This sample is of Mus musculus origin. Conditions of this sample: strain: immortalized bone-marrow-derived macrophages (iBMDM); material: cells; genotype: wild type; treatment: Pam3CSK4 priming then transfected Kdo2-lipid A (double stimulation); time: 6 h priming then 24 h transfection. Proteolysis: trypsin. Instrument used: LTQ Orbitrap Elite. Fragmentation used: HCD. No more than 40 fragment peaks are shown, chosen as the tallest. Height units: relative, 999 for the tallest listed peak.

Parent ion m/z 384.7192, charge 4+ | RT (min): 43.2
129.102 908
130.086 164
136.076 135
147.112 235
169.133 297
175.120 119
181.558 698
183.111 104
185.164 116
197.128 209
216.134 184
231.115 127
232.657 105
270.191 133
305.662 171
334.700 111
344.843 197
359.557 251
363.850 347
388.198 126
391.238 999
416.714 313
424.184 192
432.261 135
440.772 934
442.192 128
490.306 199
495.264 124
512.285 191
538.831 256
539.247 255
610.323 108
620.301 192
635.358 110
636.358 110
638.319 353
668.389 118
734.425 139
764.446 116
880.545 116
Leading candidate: EDSKPVVLRPPGNK [0.99]
Formula: C67H114N20O21
Monoisotopic mass: 1534.8467 Da
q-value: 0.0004
Source protein: FYN-binding protein 1 (Fyb1, O35601)
Residues: 123-136
Measured neutral mass: 1534.848 Da
What each peak is:
129.102: y1-18
130.086: y1-17
147.112: y1
169.133: internal PV-28
197.128: internal PV
216.134: internal SK
270.191: internal LR
334.700: y6(2+)
359.557: y10(3+)
391.238: y7(2+)
432.261: y8-17(2+)
440.772: y8(2+)
442.192: b4-18
490.306: y9(2+)
495.264: y5-17
512.285: y5
538.831: y10(2+)
539.247: b5-18
638.319: b6-18
668.389: y6
764.446: y7-17
880.545: y8